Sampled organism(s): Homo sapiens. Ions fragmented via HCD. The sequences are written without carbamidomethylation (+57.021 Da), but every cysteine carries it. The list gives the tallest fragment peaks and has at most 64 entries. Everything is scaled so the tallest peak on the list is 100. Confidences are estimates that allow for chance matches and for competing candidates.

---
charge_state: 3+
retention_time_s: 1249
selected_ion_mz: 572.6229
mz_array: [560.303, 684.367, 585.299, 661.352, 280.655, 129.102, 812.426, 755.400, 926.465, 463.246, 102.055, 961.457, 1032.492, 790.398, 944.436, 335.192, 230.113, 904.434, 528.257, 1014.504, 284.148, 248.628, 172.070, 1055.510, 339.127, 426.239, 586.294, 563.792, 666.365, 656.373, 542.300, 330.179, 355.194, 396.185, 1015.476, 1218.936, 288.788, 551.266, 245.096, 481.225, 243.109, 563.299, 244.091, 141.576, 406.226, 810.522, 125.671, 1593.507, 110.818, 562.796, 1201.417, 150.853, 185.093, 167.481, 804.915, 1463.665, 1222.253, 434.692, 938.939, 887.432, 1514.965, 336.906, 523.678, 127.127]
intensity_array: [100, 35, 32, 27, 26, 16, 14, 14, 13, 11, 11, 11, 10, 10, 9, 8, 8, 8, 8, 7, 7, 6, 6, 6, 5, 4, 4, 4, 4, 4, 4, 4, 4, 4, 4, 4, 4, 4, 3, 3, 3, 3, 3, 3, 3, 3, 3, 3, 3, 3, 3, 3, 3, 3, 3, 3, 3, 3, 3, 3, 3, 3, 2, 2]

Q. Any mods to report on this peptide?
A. Nope.

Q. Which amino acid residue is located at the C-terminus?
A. Lysine, symbol K.

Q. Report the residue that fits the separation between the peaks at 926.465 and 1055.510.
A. The gap amounts to 129.045; the matching residue is glutamate (E) at residue mass 129.043.

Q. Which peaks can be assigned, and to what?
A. [(335.192, "y3 +STK"), (406.226, "y4 +A"), (463.246, "y5 +G"), (560.303, "y6 +P"), (280.655, "y6++"), (661.352, "y7 +T"), (790.398, "y8 +E"), (904.434, "y9 +N"), (961.457, "y10 +G"), (481.225, "y10++"), (1032.492, "y11 +A"), (330.179, "b3 +KSN"), (585.299, "b6 +PSA"), (684.367, "b7 +V"), (755.400, "b8 +A"), (812.426, "b9 +G"), (926.465, "b10 +N"), (1055.510, "b11 +E"), (528.257, "b11++"), (129.102, "y1-H2O"), (542.300, "y6-H2O"), (944.436, "y10-NH3"), (1015.476, "y11-NH3"), (248.628, "b5-H2O++"), (284.148, "b6-H2O++"), (666.365, "b7-H2O"), (656.373, "a7"), (172.070, "internal-GN"), (185.093, "internal-PS"), (243.109, "internal-AGN"), (244.091, "internal-NE"), (355.194, "internal-PSAV"), (102.055, "immonium E")]

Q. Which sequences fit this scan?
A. {"KSNPSAVAGNETPGASTK": "99%"}

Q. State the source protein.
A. Tight junction protein 2 (TJP2, Q9UDY2), residues 1016 to 1033.

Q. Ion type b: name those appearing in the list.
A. b3, b6, b7, b8, b9, b10 and b11.

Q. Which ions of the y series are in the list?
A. y3, y4, y5, y6, y7, y8, y9, y10 and y11.